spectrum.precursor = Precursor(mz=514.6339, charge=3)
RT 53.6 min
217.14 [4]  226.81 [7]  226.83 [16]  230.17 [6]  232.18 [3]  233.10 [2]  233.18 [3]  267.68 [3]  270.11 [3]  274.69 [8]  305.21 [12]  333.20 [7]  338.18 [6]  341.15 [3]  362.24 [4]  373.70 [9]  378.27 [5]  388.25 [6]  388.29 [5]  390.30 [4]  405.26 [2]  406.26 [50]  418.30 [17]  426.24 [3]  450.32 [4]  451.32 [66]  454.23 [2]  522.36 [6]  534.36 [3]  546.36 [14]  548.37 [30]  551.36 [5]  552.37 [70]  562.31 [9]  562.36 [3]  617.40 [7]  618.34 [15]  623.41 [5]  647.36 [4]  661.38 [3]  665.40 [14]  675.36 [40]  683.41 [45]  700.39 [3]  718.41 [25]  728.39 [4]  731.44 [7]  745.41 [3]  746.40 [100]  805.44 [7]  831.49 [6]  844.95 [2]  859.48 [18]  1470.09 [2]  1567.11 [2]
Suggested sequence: [+304.2071]-TPN[+0.9840]GAIMTK[+304.2071]
Reliability: 95%
Chemical formula: C55[13C]14H118N12[15N]4O20S | Mass error: +1.2 ppm | Explained intensity: 70% | Bond coverage: 7 of 8 | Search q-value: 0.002 | Species: Bdellovibrio bacteriovorus | Neutral mass: 1540.880 Da | Order not shown by the fragments: P2-N3
Labelled peaks:
- 451.32: y1
- 552.37: y2
- 683.41: y3
- 406.26: b1
- 618.34: b3
- 675.36: b4
- 746.40: b5
- 859.48: b6
- 534.36: y2-H2O
- 267.68: y2-H2O(2+)
- 665.40: y3-H2O
- 333.20: y3-H2O(2+)
- 728.39: b5-H2O
- 378.27: a1
- 647.36: a4
- 718.41: a5
- 831.49: a6
- 233.10: MT internal
- 270.11: PN[+0.9840]G internal
- 341.15: PN[+0.9840]GA internal
- 454.23: PN[+0.9840]GAI internal
- 305.21: intact tag

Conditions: Enzymatic digestion was performed using trypsin. Tandem mass spectra were obtained on Orbitrap Fusion Lumos.